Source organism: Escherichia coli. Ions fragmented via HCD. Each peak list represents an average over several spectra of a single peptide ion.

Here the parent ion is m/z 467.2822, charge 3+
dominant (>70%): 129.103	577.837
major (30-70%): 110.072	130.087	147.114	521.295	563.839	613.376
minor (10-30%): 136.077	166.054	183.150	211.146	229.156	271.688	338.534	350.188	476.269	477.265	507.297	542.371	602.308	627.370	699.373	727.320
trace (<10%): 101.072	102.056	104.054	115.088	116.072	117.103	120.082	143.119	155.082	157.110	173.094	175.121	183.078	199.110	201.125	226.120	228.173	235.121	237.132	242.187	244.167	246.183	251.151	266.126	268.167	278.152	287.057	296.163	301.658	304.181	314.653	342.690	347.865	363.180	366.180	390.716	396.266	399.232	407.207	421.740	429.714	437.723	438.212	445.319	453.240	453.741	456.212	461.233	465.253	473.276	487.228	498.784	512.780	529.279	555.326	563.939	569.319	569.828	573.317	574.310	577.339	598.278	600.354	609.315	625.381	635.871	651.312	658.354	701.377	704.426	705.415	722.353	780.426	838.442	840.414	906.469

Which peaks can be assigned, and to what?
147.114: y1 +K, 246.183: y2 +V, 342.690: b5++, 399.232: b6++ +I, 521.295: b8++ +PF, 577.837: b9++ +L, 627.370: b10++ +V, 129.103: y1-H2O, 130.087: y1-NH3, 228.173: y2-H2O, 229.156: y2-NH3, 780.426: b6-NH3, 390.716: b6-NH3++, 512.780: b8-NH3++, 569.319: b9-NH3++, 110.072: immonium H, 120.082: immonium F, 136.077: immonium Y, 569.828: b9-NH3++ iso1

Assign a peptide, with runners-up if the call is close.
RYAHRIPFLVK, 0.99

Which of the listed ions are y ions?
y1 and y2.

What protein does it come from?
Fructose-bisphosphate aldolase class 1 (fbaB, P0A991), residues 122 to 132.

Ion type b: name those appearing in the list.
b5, b6, b8, b9 and b10.